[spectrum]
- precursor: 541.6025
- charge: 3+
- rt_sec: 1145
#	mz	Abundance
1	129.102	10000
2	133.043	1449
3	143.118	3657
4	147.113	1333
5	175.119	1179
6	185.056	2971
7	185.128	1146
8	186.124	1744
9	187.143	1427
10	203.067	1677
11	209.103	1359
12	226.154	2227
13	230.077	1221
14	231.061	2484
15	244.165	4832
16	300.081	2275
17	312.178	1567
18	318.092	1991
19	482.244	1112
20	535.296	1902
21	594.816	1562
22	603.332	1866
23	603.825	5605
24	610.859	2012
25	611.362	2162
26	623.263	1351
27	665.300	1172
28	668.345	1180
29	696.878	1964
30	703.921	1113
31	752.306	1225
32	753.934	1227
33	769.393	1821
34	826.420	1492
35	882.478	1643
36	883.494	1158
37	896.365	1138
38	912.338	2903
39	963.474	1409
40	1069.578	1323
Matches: {"DN[Deamidated]SVHWERPQ[Deamidated]KPK": 0.95}
Formula: C71H107N21O23
Mass error: +0.5 ppm
Intensity explained: 49%
Cleavages seen: 7 of 12
Protein match: Alpha-2-macroglobulin (A2M, P01023)
Species: Homo sapiens
Residues the ladder does not order: D1-N2, E7-K11
Matched peaks: y1-H2O = 129.10; y1 = 147.11; a2 = 203.07; y2-H2O = 226.15; b2 = 231.06; y2 = 244.17; b3-H2O = 300.08; b3 = 318.09; y8 2+ = 535.30; y9-H2O 2+ = 594.82; y9 2+ = 603.83; y11 2+ = 696.88; y7 = 883.49; y8 = 1069.58

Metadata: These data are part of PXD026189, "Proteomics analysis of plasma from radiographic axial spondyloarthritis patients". Sample source (organism): Homo sapiens. Sample conditions: material: depleted plasma; treatment: adalimumab; clinical group: axial spondyloarthritis, non-responder. Proteolysis was carried out with trypsin. The spectra were recorded on Q Exactive HF.